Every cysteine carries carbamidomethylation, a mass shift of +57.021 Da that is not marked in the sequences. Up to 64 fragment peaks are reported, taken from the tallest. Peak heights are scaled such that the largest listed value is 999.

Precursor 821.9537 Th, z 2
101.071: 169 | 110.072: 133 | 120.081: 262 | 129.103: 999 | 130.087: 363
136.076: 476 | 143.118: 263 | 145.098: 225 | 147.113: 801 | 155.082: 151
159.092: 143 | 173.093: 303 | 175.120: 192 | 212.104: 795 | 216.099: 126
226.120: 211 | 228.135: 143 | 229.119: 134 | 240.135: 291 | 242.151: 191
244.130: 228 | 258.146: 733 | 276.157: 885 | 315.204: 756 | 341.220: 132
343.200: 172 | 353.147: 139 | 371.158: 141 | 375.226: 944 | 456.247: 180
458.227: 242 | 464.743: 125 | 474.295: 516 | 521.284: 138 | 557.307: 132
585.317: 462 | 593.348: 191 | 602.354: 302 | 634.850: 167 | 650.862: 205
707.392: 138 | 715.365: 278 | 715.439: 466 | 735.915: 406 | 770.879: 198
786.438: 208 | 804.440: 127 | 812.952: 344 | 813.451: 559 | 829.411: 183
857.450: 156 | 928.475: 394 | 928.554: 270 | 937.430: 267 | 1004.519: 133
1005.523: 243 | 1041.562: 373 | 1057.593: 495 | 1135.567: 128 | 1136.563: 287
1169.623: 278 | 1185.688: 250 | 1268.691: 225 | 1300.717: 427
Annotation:
147.113,y1 +K
276.157,y2 +E
375.226,y3 +V
474.295,y4 +V
602.354,y5 +Q
715.439,y6 +L
928.554,y8 +NV
1057.593,y9 +E
1185.688,y10 +K
593.348,y10++
1300.717,y11 +D
650.862,y11++
735.915,y13++ +GI
786.438,y14++ +T
173.093,b2 +AT
343.200,b4 +GI
458.227,b5 +D
715.365,b7 +KE
829.411,b8 +N
928.475,b9 +V
464.743,b9++
1041.562,b10 +L
521.284,b10++
1169.623,b11 +Q
585.317,b11++
1268.691,b12 +V
634.850,b12++
129.103,y1-H2O
130.087,y1-NH3
258.146,y2-H2O
155.082,b2-H2O
212.104,b3-H2O
145.098,a2
315.204,a4
812.952,prec-H2O++
813.451,prec-NH3++
228.135,QV internal
229.119,ID internal
242.151,LQ internal
244.130,DK internal
341.220,VLQ internal
456.247,ENVL internal
101.071,Imm-Q
Call: ATGIDKENVLQVVEK (secure)
Modifications: none
Chemical formula: C71H123N19O25
Theoretical neutral mass: 1641.8938 Da
Error: -0.5 ppm
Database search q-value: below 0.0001

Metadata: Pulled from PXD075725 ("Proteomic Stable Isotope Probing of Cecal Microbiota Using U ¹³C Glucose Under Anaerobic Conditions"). Recorded for this sample: organism: mouse cecal microbiota; treatment: 100% U-13C glucose labelling; medium: deoxygenated M9 medium with 0.3 g/L sodium thioglycolate; setting: anaerobic incubation. For digestion, trypsin was used. Measured on Orbitrap Fusion Lumos (HCD).